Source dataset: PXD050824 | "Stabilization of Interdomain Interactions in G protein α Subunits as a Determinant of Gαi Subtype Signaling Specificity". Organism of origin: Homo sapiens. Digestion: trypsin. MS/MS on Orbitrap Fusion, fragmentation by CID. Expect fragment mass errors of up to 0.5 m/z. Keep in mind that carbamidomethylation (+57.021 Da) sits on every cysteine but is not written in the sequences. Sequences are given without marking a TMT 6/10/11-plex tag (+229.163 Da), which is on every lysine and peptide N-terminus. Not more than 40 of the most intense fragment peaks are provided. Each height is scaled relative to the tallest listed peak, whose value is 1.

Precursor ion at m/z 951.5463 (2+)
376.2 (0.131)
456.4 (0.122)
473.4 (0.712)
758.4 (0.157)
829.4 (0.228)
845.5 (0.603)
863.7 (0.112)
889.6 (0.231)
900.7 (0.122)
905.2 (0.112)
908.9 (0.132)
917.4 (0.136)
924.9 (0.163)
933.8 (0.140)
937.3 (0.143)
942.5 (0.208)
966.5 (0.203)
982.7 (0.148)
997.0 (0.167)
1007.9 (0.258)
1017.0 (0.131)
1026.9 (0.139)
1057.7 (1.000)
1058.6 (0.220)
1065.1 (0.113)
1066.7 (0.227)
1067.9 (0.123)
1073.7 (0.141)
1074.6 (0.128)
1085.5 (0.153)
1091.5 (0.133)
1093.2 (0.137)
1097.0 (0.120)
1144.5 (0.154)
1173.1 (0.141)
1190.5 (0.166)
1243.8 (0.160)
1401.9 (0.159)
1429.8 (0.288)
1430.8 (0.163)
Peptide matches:
#1 IITNSALDWWPK, secure
Mods: only the fixed ones
Chemical formula: C85[13C]8H142N18[15N]2O22
Mass error: -1.9 ppm
Intensity explained: 50%
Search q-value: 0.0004
Organism: Homo sapiens
Peak assignments: y1 = 376.2, b2 = 456.4, y2 = 473.4, b5 = 758.4, b6 = 829.4, y4 = 845.5, b8 = 1057.7, b8 M+1 = 1058.6, y6 = 1073.7, b9 = 1243.8, a10 = 1401.9, b10 = 1429.8, b10 M+1 = 1430.8